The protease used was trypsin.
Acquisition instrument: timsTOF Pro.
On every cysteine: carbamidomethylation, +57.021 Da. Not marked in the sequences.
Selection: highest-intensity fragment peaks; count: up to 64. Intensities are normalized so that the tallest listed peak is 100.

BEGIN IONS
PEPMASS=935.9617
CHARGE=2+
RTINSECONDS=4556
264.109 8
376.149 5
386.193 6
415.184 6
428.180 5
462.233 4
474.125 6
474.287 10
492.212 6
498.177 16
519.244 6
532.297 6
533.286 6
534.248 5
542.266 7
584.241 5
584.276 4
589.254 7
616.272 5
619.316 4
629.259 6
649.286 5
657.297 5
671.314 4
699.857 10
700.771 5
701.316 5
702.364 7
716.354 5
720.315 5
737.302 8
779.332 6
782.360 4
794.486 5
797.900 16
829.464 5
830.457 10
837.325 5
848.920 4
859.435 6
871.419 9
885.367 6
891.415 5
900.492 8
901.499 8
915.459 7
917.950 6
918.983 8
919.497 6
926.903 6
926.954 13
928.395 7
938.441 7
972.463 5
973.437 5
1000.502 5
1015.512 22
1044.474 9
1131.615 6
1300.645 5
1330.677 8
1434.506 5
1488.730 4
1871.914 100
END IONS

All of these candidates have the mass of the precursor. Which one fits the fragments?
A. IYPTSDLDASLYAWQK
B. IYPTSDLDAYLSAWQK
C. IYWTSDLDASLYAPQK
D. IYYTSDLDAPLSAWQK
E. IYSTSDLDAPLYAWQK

The answer is IYYTSDLDAPLSAWQK, option D. In terms of matched b and y ions, the counts are 2 for A, 3 for B, 1 for C, 8 for D and 2 for E.

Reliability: near certain
Fragment assignments: 532.297 [y4] | 619.316 [y5] | 716.354 [y13(2+)] | 797.900 [y14(2+)] | 829.464 [y7] | 900.492 [y8] | 901.499 [y8+i] | 926.954 [parent-18(2+)] | 1015.512 [y9] | 1330.677 [y12]